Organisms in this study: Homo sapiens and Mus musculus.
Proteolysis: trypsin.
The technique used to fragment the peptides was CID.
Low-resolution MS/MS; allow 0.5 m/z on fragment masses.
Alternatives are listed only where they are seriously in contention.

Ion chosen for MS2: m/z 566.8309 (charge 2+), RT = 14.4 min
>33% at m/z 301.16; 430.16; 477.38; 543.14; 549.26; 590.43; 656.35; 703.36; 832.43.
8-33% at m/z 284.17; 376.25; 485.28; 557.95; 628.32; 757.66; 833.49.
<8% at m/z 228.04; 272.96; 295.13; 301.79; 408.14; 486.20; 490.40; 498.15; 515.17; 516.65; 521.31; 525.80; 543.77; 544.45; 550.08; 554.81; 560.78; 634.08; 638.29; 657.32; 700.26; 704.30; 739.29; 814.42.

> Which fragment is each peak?
284.17 = b(2)-NH3+, 301.16 = b(2)+, 376.25 = y(1)+, 430.16 = b(3)+, 477.38 = y(2)+, 485.28 = y(6)++, 543.14 = b(4)+, 557.95 = prec-H2O++, 590.43 = y(3)+, 628.32 = a(5)+, 638.29 = b(5)-H2O+, 656.35 = b(5)+, 657.32 = b(5)+ 13C, 703.36 = y(4)+, 704.30 = y(4)+ 13C, 739.29 = b(6)-H2O+, 832.43 = y(5)+, 833.49 = y(5)+ 13C

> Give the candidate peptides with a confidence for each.
1. YHELITK(tmt), probability 99%

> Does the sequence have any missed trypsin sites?
No missed sites.

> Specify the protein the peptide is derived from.
Tubulin-specific chaperone cofactor E-like protein (TBCEL, Q5QJ74, Homo sapiens), residues 320 to 326; it is shared, with other genes numbering 1.